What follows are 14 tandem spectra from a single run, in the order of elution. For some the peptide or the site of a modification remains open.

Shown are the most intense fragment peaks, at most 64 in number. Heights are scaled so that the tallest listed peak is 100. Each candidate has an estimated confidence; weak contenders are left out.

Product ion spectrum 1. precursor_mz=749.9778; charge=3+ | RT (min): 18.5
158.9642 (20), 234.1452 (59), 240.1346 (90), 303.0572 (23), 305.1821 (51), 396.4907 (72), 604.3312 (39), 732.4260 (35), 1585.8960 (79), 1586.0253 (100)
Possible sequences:
1. EKTDDTS[+79.9663]GEDNDEKEAVASK: 35%
2. EKTDDT[+79.9663]SGEDNDEKEAVASK: 15%
3. EKT[+79.9663]DDTSGEDNDEKEAVASK: 10%
4. none of these: 40%
The doubt is over which residue is modified.
Peak assignments (top candidate): 234.1452 y2+, 240.1346 b2-H2O+, 305.1821 y3+, 604.3312 y6+, 732.4260 y7+

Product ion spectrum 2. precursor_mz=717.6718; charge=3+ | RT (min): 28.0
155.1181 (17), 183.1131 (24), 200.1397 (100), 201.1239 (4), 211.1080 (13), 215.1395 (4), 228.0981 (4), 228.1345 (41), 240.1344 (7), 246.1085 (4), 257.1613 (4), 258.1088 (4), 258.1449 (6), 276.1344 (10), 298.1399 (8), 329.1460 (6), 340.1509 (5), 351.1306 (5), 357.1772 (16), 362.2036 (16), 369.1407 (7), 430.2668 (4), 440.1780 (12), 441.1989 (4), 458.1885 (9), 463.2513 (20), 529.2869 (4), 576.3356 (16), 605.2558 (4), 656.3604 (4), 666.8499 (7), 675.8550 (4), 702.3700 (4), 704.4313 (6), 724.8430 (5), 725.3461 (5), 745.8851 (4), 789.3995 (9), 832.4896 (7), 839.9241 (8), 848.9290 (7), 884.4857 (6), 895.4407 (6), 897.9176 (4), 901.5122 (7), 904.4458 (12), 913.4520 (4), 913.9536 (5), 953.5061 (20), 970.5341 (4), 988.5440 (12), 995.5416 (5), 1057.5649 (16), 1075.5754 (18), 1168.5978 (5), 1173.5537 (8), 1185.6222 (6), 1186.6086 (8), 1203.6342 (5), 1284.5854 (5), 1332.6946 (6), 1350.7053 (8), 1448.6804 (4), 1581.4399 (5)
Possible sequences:
1. NLETSSAFQSSS[+79.9663]QKLTSQK: 85%
2. NLETSSAFQSS[+79.9663]SQKLTSQK: 10%
The doubt is over which residue is modified.
Peak assignments (top candidate): 200.1397 a2+, 211.1080 b2-NH3+, 215.1395 internal-LT, 228.0981 internal-SSA-H2O, 228.1345 b2+, 246.1085 internal-SSA, 257.1613 y2-H2O+, 258.1449 y2-NH3+, 276.1344 internal-FQ, 340.1509 b3-NH3+, 357.1772 b3+, 362.2036 y3+, 430.2668 internal-KLTS, 441.1989 b4-NH3+, 463.2513 y4+, 576.3356 y5+, 675.8550 y12-H3PO4++, 704.4313 y6+, 724.8430 y12++, 725.3461 y12++ 13C, 832.4896 y7+, 848.9290 y16-H3PO4++, 897.9176 y16++, 901.5122 y8-H3PO4+, 913.4520 y17-H3PO4++, 913.9536 y17-H3PO4++ 13C, 988.5440 y9-H3PO4+, 1075.5754 y10-H3PO4+, 1173.5537 y10+, 1203.6342 y11-H3PO4+, 1284.5854 y11-NH3+, 1350.7053 y12-H3PO4+, 1448.6804 y12+

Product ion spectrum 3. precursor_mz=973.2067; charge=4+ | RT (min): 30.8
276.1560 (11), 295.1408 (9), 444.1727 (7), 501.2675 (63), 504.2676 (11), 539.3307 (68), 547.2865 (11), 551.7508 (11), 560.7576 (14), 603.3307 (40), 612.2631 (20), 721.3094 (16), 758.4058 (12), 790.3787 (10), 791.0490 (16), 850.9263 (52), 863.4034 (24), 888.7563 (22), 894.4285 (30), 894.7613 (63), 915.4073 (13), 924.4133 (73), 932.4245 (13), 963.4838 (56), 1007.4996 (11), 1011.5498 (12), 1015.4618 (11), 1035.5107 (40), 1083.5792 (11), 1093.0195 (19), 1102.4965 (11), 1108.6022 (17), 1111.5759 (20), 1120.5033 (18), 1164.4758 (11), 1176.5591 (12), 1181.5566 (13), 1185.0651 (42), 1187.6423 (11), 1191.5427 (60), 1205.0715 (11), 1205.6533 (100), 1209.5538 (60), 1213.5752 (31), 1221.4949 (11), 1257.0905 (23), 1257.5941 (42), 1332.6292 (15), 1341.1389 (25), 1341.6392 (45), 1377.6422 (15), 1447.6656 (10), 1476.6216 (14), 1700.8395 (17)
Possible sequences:
1. SLRS[+79.9663]LPESTSAPASGPSDGSPQPC[+57.0215]THPPGPVKEPQEK: 80%
2. S[+79.9663]LRSLPESTSAPASGPSDGSPQPC[+57.0215]THPPGPVKEPQEK: 10%
The doubt is over which residue is modified.
Peak assignments (top candidate): 276.1560 y2+, 444.1727 internal-PSDGS, 501.2675 y4+, 539.3307 b5-H3PO4+, 560.7576 b10-H2O++, 603.3307 y11++, 721.3094 internal-PQPC[+57.0215]TH, 758.4058 y6+, 790.3787 y22+++, 850.9263 y15++, 863.4034 b7+, 894.4285 y26+++, 894.7613 y26+++ 13C, 932.4245 b8-H2O+, 963.4838 y17++, 1011.5498 y9+, 1035.5107 y19++, 1093.0195 y20++, 1108.6022 y10+, 1111.5759 b11-H3PO4+, 1120.5033 b10-H2O+, 1176.5591 y22-NH3++, 1181.5566 a11+, 1185.0651 y22++, 1187.6423 y11-H2O+, 1191.5427 b11-H2O+, 1205.0715 y23-NH3++, 1205.6533 y11+, 1209.5538 b11+, 1213.5752 y23++, 1257.0905 y24++, 1257.5941 y24++ 13C, 1332.6292 y26-NH3++, 1341.1389 y26++, 1341.6392 y26++ 13C, 1377.6422 b13+, 1700.8395 y15+

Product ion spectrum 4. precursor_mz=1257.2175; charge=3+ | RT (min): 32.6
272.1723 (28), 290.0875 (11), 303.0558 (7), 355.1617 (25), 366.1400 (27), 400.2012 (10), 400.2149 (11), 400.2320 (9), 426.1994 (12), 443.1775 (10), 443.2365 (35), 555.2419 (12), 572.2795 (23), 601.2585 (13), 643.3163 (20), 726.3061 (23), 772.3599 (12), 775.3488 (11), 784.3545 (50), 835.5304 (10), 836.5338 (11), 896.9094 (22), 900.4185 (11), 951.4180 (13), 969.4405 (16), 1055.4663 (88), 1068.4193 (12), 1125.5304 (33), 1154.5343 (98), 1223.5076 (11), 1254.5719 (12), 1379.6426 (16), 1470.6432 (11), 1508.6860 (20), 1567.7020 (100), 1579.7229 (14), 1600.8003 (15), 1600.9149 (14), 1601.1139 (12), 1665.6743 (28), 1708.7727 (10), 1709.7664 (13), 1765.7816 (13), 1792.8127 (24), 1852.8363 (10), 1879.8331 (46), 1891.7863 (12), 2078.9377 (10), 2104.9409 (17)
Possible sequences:
1. AEEDRPLEDVPQEAEGNPQPSEEGVS[+79.9663]QEAEGNPR: 99%
Peak assignments: 272.1723 y2+, 355.1617 internal-PQE, 426.1994 internal-PQEA, 443.1775 internal-PSEE, 443.2365 y4+, 555.2419 internal-PQEAE, 572.2795 y5+, 601.2585 b5+, 643.3163 y6+, 772.3599 y7+, 784.3545 y15-H3PO4++, 896.9094 y17-H3PO4++, 900.4185 y8+, 969.4405 y9-H3PO4+, 1055.4663 b9+, 1125.5304 y11-H3PO4+, 1154.5343 b10+, 1223.5076 y11+, 1254.5719 y12-H3PO4+, 1379.6426 b12+, 1470.6432 y14-H3PO4+, 1508.6860 b13+, 1567.7020 y15-H3PO4+, 1579.7229 b14+, 1665.6743 y15+, 1708.7727 b15+, 1709.7664 b15+ 13C, 1765.7816 b16+, 1792.8127 y17-H3PO4+, 1879.8331 b17+, 2104.9409 b19+

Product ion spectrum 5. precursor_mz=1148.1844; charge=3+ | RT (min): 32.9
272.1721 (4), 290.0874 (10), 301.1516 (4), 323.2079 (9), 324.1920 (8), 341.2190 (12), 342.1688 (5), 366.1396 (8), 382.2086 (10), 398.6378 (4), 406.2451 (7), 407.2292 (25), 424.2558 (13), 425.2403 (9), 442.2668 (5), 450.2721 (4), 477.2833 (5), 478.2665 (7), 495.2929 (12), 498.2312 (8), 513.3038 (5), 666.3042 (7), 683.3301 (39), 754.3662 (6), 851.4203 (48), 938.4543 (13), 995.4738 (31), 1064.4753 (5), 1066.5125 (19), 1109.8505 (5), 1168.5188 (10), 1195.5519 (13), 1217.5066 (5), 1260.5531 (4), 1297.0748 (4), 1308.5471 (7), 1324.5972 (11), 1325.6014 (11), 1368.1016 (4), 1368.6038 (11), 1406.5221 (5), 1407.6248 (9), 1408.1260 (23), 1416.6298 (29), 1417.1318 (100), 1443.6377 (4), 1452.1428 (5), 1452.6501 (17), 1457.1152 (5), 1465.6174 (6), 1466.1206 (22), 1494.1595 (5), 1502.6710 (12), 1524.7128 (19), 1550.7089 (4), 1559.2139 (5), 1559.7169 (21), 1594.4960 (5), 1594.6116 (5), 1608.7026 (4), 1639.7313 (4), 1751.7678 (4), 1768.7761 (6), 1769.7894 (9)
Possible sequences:
1. QVLTAPGSAGQPRS[+79.9663]EDEDSLEEAGSPAPGPC[+57.0215]PR: 75%
2. QVLTAPGS[+79.9663]AGQPRSEDEDSLEEAGSPAPGPC[+57.0215]PR: 20%
The doubt is over which residue is modified.
Peak assignments (top candidate): 272.1721 y2+, 323.2079 b3-H2O+, 324.1920 b3-NH3+, 341.2190 b3+, 342.1688 y6++, 424.2558 b4-H2O+, 425.2403 b4-NH3+, 442.2668 b4+, 495.2929 b5-H2O+, 498.2312 internal-PGSAGQ, 513.3038 b5+, 666.3042 y6-NH3+, 683.3301 y6+, 754.3662 y7+, 851.4203 y8+, 938.4543 y9+, 995.4738 y10+, 1066.5125 y11+, 1195.5519 y12+, 1260.5531 y24-H3PO4++, 1324.5972 y13+, 1325.6014 y13+ 13C, 1368.1016 y27-H3PO4++, 1368.6038 y27-H3PO4++ 13C, 1416.6298 y28-H3PO4++, 1452.1428 y29-H3PO4++, 1457.1152 y28-NH3++, 1465.6174 y28++, 1502.6710 y30-H3PO4++, 1524.7128 y15+, 1559.2139 y31-H3PO4++, 1559.7169 b15+, 1639.7313 y16+, 1751.7678 y17-NH3+, 1768.7761 y17+, 1769.7894 y17+ 13C

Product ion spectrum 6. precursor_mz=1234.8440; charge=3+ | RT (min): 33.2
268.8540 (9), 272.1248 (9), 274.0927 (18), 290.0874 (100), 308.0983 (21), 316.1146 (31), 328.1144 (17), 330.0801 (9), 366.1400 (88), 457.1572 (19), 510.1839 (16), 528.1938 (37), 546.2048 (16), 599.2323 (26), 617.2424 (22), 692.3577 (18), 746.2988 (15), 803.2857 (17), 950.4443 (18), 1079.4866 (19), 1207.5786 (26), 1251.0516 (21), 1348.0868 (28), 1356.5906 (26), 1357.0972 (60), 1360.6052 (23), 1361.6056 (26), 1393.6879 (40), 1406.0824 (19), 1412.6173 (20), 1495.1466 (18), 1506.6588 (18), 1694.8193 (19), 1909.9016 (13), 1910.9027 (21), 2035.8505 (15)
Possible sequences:
1. ETDEAAFEPDYNES[+79.9663]DSESNVSVKEEESSGNISK: 35%
2. ETDEAAFEPDYNESDSES[+79.9663]NVSVKEEESSGNISK: 20%
3. ETDEAAFEPDYNESDS[+79.9663]ESNVSVKEEESSGNISK: 20%
4. ETDEAAFEPDY[+79.9663]NESDSESNVSVKEEESSGNISK: 15%
The doubt is over which residue is modified.
Peak assignments (top candidate): 272.1248 internal-EAA, 316.1146 internal-DEA, 328.1144 b3-H2O+, 457.1572 b4-H2O+, 528.1938 b5-H2O+, 546.2048 b5+, 599.2323 b6-H2O+, 617.2424 b6+, 692.3577 y7+, 746.2988 b7-H2O+, 950.4443 y9+, 1079.4866 y10+, 1207.5786 y11+, 1356.5906 y25-H3PO4++, 1357.0972 y25-H3PO4++ 13C, 1393.6879 y13+, 1909.9016 y18+, 1910.9027 y18+ 13C

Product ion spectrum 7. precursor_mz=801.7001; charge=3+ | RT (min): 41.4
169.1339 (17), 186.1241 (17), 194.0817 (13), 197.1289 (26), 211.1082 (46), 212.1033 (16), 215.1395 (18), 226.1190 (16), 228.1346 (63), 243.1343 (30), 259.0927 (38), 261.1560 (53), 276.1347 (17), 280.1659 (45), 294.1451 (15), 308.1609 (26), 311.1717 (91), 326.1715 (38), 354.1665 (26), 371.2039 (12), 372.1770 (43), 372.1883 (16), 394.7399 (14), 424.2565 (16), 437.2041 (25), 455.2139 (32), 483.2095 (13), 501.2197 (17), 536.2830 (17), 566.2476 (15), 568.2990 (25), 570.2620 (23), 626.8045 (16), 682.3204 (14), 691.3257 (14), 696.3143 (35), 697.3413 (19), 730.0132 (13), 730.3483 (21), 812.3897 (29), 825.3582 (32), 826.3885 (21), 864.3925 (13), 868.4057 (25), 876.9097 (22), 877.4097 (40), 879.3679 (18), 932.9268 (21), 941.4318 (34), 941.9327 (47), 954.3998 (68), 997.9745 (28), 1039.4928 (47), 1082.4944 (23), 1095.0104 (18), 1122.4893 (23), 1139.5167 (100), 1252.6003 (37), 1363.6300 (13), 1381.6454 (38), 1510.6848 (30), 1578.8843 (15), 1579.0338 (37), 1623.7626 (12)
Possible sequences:
1. VQT[+79.9663]LEELEELGKEEC[+57.0215]FQNK: 99%
Peak assignments: 186.1241 internal-GK, 211.1082 b2-NH3+, 215.1395 internal-LE-CO, 228.1346 b2+, 243.1343 internal-LE, 259.0927 internal-EE, 261.1560 y2+, 276.1347 internal-FQ, 311.1717 b3-H3PO4+, 354.1665 internal-LEE-H2O, 371.2039 y3-H2O+, 372.1770 internal-LEE, 372.1883 y3-NH3+, 424.2565 b4-H3PO4+, 501.2197 internal-EELE, 536.2830 y4+, 570.2620 y9++, 626.8045 y10++, 682.3204 y11-H2O++, 691.3257 y11++, 696.3143 y5+, 812.3897 y13++, 825.3582 y6+, 876.9097 y14++, 877.4097 y14++ 13C, 932.9268 y15-NH3++, 941.4318 y15++, 941.9327 y15++ 13C, 954.3998 y7+, 997.9745 y16++, 1039.4928 y17-H3PO4++, 1082.4944 y8+, 1122.4893 y9-NH3+, 1139.5167 y9+, 1252.6003 y10+, 1363.6300 y11-H2O+, 1381.6454 y11+, 1510.6848 y12+, 1623.7626 y13+

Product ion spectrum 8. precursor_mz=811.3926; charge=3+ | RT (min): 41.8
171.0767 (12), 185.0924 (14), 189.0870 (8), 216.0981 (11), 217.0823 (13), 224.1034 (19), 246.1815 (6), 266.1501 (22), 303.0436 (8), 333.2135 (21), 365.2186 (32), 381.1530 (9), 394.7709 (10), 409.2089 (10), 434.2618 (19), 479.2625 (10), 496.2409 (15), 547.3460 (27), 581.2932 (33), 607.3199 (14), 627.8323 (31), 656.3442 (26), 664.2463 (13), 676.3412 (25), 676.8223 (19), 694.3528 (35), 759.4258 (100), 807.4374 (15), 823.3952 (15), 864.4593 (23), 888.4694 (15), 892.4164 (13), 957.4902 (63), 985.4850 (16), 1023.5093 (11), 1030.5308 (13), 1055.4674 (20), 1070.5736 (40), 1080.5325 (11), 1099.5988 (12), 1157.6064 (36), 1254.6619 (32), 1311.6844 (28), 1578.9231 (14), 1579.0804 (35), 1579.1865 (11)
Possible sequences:
1. TDPPAVNGASLGPSIS[+79.9663]EPDLTSVK: 99%
Peak assignments: 185.0924 internal-PS, 189.0870 a2+, 216.0981 internal-GAS, 217.0823 b2+, 246.1815 y2+, 266.1501 internal-PPA, 333.2135 y3+, 365.2186 internal-PPAV, 434.2618 y4+, 479.2625 internal-PPAVN, 547.3460 y5+, 581.2932 b6+, 627.8323 y12-H3PO4++, 656.3442 y13-H3PO4++, 676.8223 y12++, 759.4258 y7+, 823.3952 b9+, 888.4694 y8+, 892.4164 b10-H2O+, 957.4902 y9-H3PO4+, 1023.5093 b11+, 1055.4674 y9+, 1070.5736 y10-H3PO4+, 1080.5325 b12+, 1157.6064 y11-H3PO4+, 1254.6619 y12-H3PO4+, 1311.6844 y13-H3PO4+

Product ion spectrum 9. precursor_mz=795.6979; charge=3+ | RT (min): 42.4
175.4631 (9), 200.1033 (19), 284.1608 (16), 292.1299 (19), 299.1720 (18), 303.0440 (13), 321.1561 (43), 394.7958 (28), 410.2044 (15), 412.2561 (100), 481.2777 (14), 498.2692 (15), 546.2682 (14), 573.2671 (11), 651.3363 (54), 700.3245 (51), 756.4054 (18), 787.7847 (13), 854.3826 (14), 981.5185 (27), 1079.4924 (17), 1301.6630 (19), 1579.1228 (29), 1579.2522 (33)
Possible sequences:
1. AQQGLYQVPGPS[+79.9663]PQFQS[+79.9663]PPAK: 90%
Peak assignments: 200.1033 b2+, 292.1299 internal-YQ, 299.1720 internal-QGL, 412.2561 y4+, 481.2777 y5-H3PO4+, 498.2692 b5+, 700.3245 y13-H3PO4++, 756.4054 y7-H3PO4+, 854.3826 y7+, 981.5185 y9-H3PO4+, 1079.4924 y9+

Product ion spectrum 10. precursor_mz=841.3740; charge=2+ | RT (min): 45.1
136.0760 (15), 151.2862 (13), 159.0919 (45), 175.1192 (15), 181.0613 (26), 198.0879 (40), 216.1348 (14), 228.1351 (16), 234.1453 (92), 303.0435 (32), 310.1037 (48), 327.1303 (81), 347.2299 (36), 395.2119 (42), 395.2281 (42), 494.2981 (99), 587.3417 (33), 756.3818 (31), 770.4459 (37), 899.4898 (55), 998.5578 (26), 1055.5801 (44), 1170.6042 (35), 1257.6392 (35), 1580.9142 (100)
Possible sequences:
1. S[+79.9663]QESDGVEYIFISK: 99%
Peak assignments: 136.0760 imm Y, 198.0879 b2-H3PO4+, 216.1348 y2-H2O+, 234.1453 y2+, 327.1303 b3-H3PO4+, 347.2299 y3+, 494.2981 y4+, 770.4459 y6+, 899.4898 y7+, 998.5578 y8+, 1055.5801 y9+, 1170.6042 y10+, 1257.6392 y11+

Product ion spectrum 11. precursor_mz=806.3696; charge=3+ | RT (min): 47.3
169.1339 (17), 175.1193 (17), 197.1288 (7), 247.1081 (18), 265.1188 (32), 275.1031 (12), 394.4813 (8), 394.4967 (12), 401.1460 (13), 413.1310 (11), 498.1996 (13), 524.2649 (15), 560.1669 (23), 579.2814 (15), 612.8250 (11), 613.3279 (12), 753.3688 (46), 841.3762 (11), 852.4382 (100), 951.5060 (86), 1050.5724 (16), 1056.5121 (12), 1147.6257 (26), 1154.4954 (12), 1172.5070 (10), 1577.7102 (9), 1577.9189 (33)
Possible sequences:
1. EYGS[+79.9663]PLKAYT[+79.9663]PVVVTQWYR: 65%
2. EYGS[+79.9663]PLKAY[+79.9663]TPVVVTQWYR: 15%
3. none of these: 20%
The doubt is over which residue is modified.
Peak assignments (top candidate): 169.1339 internal-PV-CO, 175.1193 y1+, 197.1288 internal-PV, 265.1188 a2+, 275.1031 b2-H2O+, 524.2649 y3+, 753.3688 y5+, 852.4382 y6+, 951.5060 y7+, 1050.5724 y8+, 1147.6257 y9+, 1172.5070 b10-H3PO4+

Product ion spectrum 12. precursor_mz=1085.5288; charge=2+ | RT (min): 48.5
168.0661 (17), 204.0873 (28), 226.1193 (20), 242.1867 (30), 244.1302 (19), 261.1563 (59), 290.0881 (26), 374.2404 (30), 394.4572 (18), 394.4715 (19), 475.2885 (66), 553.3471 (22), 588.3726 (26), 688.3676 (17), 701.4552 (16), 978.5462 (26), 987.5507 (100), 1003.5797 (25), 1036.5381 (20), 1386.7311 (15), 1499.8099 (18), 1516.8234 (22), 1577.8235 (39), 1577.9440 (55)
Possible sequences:
1. KLS[+79.9663]FTES[+79.9663]LTSGASLLTLNK: 40%
2. KLS[+79.9663]FTESLT[+79.9663]SGASLLTLNK: 25%
3. KLSFTES[+79.9663]LT[+79.9663]SGASLLTLNK: 10%
4. KLSFT[+79.9663]ES[+79.9663]LTSGASLLTLNK: 10%
5. none of these: 15%
The doubt is over which residue is modified.
Peak assignments (top candidate): 242.1867 b2+, 244.1302 y2-NH3+, 261.1563 y2+, 374.2404 y3+, 475.2885 y4+, 588.3726 y5+, 688.3676 b6-H3PO4+, 701.4552 y6+, 1003.5797 y10+, 1036.5381 precursor-H3PO4++, 1516.8234 y15-H3PO4+

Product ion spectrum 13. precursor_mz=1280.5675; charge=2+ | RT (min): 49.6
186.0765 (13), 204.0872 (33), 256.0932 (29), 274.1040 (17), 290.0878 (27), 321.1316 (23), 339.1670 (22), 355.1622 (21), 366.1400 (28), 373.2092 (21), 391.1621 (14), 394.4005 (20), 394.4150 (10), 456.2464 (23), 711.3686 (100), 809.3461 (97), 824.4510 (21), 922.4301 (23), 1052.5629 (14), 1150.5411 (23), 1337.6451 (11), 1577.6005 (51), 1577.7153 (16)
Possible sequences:
1. DASVFQDESNMSVLDIPSAT[+79.9663]PEK: 85%
2. none of these: 15%
Peak assignments: 256.0932 b3-H2O+, 274.1040 b3+, 355.1622 b4-H2O+, 373.2092 y3+, 391.1621 internal-FQD, 456.2464 y4-H3PO4+, 711.3686 y7-H3PO4+, 809.3461 y7+, 824.4510 y8-H3PO4+, 922.4301 y8+, 1052.5629 y10-H3PO4+, 1150.5411 y10+

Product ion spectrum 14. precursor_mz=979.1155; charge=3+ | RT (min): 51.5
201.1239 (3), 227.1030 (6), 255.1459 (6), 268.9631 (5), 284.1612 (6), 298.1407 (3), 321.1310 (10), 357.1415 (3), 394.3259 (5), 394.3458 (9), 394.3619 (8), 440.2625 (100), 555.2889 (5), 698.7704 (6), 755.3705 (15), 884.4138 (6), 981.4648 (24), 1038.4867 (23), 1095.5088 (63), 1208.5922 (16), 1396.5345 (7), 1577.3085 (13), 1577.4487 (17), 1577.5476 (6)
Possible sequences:
1. ADSTYGS[+79.9663]SSLTYTLSLLGGPEAEDPAPR: 15%
2. ADSTYGSS[+79.9663]SLTYTLSLLGGPEAEDPAPR: 15%
3. ADSTYGSSS[+79.9663]LTYTLSLLGGPEAEDPAPR: 15%
4. ADSTY[+79.9663]GSSSLTYTLSLLGGPEAEDPAPR: 10%
5. none of these: 45%
The doubt is over which residue is modified.
Peak assignments (top candidate): 201.1239 internal-SL, 227.1030 internal-PE, 255.1459 y2-NH3+, 298.1407 internal-PEA, 357.1415 b4-H2O+, 440.2625 y4+, 555.2889 y5+, 755.3705 y7+, 884.4138 y8+, 981.4648 y9+, 1038.4867 y10+, 1095.5088 y11+, 1208.5922 y12+, 1396.5345 b13-H2O+

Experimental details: Biological source: Homo sapiens. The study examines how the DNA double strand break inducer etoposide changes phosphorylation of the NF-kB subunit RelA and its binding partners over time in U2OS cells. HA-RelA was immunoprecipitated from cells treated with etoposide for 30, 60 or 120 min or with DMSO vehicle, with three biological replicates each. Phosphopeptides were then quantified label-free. The sample: strain: U2OS; material: cells; genotype: stable HA-RelA expression; treatment: etoposide; dose: 50 µM; time: 120 min; medium: DMEM with 10% FBS; extract: anti-HA RelA immunoprecipitation, TiO2 phosphopeptide enrichment. The peptides come from proteins digested with trypsin. Instrument = Q Exactive HF; fragmentation = HCD.